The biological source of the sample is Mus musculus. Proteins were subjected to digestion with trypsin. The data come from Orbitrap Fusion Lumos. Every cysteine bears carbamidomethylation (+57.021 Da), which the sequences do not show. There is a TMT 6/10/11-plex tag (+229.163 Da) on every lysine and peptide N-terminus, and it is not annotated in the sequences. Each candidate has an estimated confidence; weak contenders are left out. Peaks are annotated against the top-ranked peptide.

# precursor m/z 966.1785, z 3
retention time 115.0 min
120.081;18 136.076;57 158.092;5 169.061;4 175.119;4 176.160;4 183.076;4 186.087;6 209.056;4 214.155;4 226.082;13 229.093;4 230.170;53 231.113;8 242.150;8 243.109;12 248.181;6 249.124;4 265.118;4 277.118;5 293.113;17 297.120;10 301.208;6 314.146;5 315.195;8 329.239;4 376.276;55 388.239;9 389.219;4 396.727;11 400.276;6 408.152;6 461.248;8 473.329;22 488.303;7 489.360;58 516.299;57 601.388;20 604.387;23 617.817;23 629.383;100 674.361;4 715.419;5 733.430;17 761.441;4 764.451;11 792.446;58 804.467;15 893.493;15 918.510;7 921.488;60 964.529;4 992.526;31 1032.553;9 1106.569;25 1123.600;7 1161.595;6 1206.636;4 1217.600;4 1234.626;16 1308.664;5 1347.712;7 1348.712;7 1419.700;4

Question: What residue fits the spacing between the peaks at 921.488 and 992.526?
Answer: The gap amounts to 71.038; the matching residue is alanine (A) at residue mass 71.037.

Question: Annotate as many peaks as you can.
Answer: 629.383 -> b4+ | 921.488 -> b6+ | 489.360 -> y2+ | 792.446 -> b5+ | 516.299 -> b3+ | 136.076 -> Imm-Y | 376.276 -> y1+ | 230.170 -> intact tag | 992.526 -> b7+ | 1106.569 -> b8+ | 604.387 -> y3+ | 601.388 -> a4+ | 120.081 -> Imm-F | 733.430 -> y4+ | 293.113 -> int YE | 1234.626 -> b9+ | 804.467 -> y5+ | 893.493 -> a6+ | 243.109 -> int NQ | 764.451 -> a5+ | 1032.553 -> y7+ | 388.239 -> b2+ | 242.150 -> int QL | 1348.712 -> b10+ M+1 | 918.510 -> y6+ | 1347.712 -> b10+ | 488.303 -> a3+ | 1161.595 -> y8+ | 186.087 -> int AN | 277.118 -> int FE | 1308.664 -> y9+ | 158.092 -> int AN-CO | 715.419 -> y4-H2O+ | 314.146 -> int ANQ | 1419.700 -> y10-NH3+ | 214.155 -> int QL-CO | 389.219 -> int LQF | 229.093 -> int NN | 249.124 -> int FE-CO | 265.118 -> int YE-CO | 1206.636 -> a9+ | 964.529 -> a7+ | 1217.600 -> b9-NH3+

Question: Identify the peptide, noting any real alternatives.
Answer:
- GTQLYEANQLLQFENNAEDLK (very high, 99%)

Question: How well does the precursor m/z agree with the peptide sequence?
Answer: A theoretical m/z of 966.1746 puts the error at +4.0 ppm.